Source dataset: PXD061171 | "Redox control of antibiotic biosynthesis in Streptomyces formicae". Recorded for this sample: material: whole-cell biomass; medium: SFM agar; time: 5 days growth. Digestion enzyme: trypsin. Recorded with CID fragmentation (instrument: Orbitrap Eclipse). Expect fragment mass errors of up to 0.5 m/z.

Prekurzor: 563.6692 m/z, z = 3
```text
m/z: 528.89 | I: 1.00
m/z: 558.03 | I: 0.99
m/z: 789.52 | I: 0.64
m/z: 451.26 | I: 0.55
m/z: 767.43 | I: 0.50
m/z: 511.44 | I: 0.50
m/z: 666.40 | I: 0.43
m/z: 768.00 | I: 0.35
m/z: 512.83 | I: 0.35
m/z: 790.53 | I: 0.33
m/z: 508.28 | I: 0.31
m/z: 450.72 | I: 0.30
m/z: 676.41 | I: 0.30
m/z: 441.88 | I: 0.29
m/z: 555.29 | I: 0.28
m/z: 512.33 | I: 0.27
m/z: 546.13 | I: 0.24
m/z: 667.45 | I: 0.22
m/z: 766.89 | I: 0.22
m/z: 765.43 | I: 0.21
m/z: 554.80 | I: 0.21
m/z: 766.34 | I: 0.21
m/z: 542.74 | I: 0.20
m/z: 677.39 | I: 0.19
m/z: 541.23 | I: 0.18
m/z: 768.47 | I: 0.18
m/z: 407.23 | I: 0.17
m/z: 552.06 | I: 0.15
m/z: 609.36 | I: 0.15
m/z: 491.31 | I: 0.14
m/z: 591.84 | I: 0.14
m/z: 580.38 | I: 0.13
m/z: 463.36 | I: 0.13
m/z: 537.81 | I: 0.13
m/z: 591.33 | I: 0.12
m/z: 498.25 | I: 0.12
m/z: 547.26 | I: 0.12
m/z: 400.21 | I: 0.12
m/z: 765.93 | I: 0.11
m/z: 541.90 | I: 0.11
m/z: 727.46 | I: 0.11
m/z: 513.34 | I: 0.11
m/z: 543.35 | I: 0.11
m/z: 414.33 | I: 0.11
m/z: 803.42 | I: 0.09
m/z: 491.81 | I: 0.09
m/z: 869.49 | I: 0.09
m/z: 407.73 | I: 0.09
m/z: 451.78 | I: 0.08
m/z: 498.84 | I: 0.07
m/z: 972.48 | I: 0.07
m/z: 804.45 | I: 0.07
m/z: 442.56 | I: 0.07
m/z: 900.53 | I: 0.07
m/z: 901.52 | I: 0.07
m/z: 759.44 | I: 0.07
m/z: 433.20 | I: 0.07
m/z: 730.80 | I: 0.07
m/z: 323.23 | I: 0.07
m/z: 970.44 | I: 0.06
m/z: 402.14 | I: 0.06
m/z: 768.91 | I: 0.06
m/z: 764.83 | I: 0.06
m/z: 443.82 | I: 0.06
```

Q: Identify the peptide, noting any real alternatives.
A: {"[+304.2071]-GTVNLPHGTGK[+304.2071]": "99%"}

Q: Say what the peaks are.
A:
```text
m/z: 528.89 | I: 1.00 ?
m/z: 558.03 | I: 0.99 p-18^3+
m/z: 789.52 | I: 0.64 b5
m/z: 451.26 | I: 0.55 y1
m/z: 767.43 | I: 0.50 ?
m/z: 511.44 | I: 0.50 ?
m/z: 666.40 | I: 0.43 y4
m/z: 768.00 | I: 0.35 ?
m/z: 512.83 | I: 0.35 ?
m/z: 790.53 | I: 0.33 b5 isotope
m/z: 508.28 | I: 0.31 y2
m/z: 450.72 | I: 0.30 y6^2+
m/z: 676.41 | I: 0.30 b4
m/z: 441.88 | I: 0.29 ?
m/z: 555.29 | I: 0.28 ?
m/z: 512.33 | I: 0.27 ?
m/z: 546.13 | I: 0.24 ?
m/z: 667.45 | I: 0.22 y4 isotope
m/z: 766.89 | I: 0.22 ?
m/z: 765.43 | I: 0.21 ?
m/z: 554.80 | I: 0.21 ?
m/z: 766.34 | I: 0.21 ?
m/z: 542.74 | I: 0.20 ?
m/z: 677.39 | I: 0.19 ?
m/z: 541.23 | I: 0.18 ?
m/z: 768.47 | I: 0.18 ?
m/z: 407.23 | I: 0.17 ?
m/z: 552.06 | I: 0.15 ?
m/z: 609.36 | I: 0.15 y3
m/z: 491.31 | I: 0.14 y2-17
m/z: 591.84 | I: 0.14 ?
m/z: 580.38 | I: 0.13 ?
m/z: 463.36 | I: 0.13 b2
m/z: 537.81 | I: 0.13 ?
m/z: 591.33 | I: 0.12 b9^2+ or y3-18
m/z: 498.25 | I: 0.12 ?
m/z: 547.26 | I: 0.12 ?
m/z: 400.21 | I: 0.12 ?
m/z: 765.93 | I: 0.11 ?
m/z: 541.90 | I: 0.11 ?
m/z: 727.46 | I: 0.11 ?
m/z: 513.34 | I: 0.11 ?
m/z: 543.35 | I: 0.11 ?
m/z: 414.33 | I: 0.11 ?
m/z: 803.42 | I: 0.09 y5
m/z: 491.81 | I: 0.09 ?
m/z: 869.49 | I: 0.09 ?
m/z: 407.73 | I: 0.09 ?
m/z: 451.78 | I: 0.08 ?
m/z: 498.84 | I: 0.07 ?
m/z: 972.48 | I: 0.07 ?
m/z: 804.45 | I: 0.07 ?
m/z: 442.56 | I: 0.07 ?
m/z: 900.53 | I: 0.07 y6
m/z: 901.52 | I: 0.07 ?
m/z: 759.44 | I: 0.07 ?
m/z: 433.20 | I: 0.07 ?
m/z: 730.80 | I: 0.07 ?
m/z: 323.23 | I: 0.07 ?
m/z: 970.44 | I: 0.06 ?
m/z: 402.14 | I: 0.06 y5^2+
m/z: 768.91 | I: 0.06 ?
m/z: 764.83 | I: 0.06 ?
m/z: 443.82 | I: 0.06 b6^2+
```